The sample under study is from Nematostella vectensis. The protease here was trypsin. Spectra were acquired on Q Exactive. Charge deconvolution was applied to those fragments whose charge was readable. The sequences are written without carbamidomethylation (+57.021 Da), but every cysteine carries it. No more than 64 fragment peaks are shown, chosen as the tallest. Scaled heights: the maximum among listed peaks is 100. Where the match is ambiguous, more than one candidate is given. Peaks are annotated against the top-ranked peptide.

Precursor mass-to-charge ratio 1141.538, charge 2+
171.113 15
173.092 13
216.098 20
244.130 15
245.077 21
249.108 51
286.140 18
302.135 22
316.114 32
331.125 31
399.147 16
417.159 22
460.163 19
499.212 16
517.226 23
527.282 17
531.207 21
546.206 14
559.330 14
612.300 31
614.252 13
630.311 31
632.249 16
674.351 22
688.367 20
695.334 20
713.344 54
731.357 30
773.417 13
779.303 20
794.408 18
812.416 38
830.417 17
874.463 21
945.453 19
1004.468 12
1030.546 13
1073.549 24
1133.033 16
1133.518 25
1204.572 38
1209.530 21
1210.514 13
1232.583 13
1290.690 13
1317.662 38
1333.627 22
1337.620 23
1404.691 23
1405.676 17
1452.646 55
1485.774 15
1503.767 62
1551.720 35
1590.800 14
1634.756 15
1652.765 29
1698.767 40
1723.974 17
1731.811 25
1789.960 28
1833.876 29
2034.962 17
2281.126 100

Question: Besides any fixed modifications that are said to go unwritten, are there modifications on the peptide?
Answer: No, none to report.

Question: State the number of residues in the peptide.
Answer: 22 residues long.

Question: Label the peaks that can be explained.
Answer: b2 = 171.113; int. AT = 173.092; int. SQ = 216.098; int. DK = 244.130; int. DE = 245.077; y2 = 249.108; b3 = 286.140; y3-H2O = 302.135; int. DEA = 316.114; int. SQD = 331.125; int. DEAT = 417.159; b6-H2O = 499.212; b6 = 517.226; y5-H2O = 546.206; b7-H2O = 612.300; b7 = 630.311; b8-H2O = 713.344; b8 = 731.357; y7 = 779.303; b9-H2O = 812.416; b9 = 830.417; b10 = 945.453; b11 = 1073.549; precursor-NH3++ = 1133.033; y11 = 1209.530; b13 = 1317.662; y12 = 1337.620; b14 = 1404.691; y13 = 1452.646; b15 = 1503.767; y14 = 1551.720; b16 = 1590.800; y15-H2O = 1634.756; y15 = 1652.765; b18 = 1833.876

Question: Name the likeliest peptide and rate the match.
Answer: VADSGSLTVDKPFSVSQDEATE (very strong, 99%)

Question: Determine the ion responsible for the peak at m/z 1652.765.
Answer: Ion y15 is the peak at m/z 1652.765: the last 15 residues (TVDKPFSVSQDEATE), charge 1+.